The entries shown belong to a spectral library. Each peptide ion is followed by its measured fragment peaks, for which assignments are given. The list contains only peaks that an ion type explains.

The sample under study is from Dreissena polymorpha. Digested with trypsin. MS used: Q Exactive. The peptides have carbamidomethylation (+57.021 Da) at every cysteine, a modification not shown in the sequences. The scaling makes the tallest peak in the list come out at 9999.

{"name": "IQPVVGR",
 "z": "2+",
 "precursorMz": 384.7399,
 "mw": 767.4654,
 "peaks": [[70.066, 2448, "Imm-P"], [72.081, 2905, "Imm-V"], [84.045, 655, "Imm-Q-NH3"], [86.097, 9999, "Imm-L/I"], [101.071, 269, "Imm-Q"], [112.087, 477, "Imm-R-NH3"], [129.113, 133, "Imm-R"], [158.092, 501, "y1-NH3"], [169.133, 863, "int. PV-CO"], [175.119, 2235, "y1"], [197.128, 1000, "int. PV"], [225.122, 725, "b2-NH3"], [232.139, 376, "y2"], [242.149, 806, "b2"], [264.169, 786, "y5(2+)"], [296.195, 265, "int. PVV"], [314.182, 352, "y3-NH3"], [331.207, 931, "y3"], [430.275, 501, "y4"], [510.304, 177, "y5-NH3"], [527.329, 5278, "y5"]]}
Certainty: 98%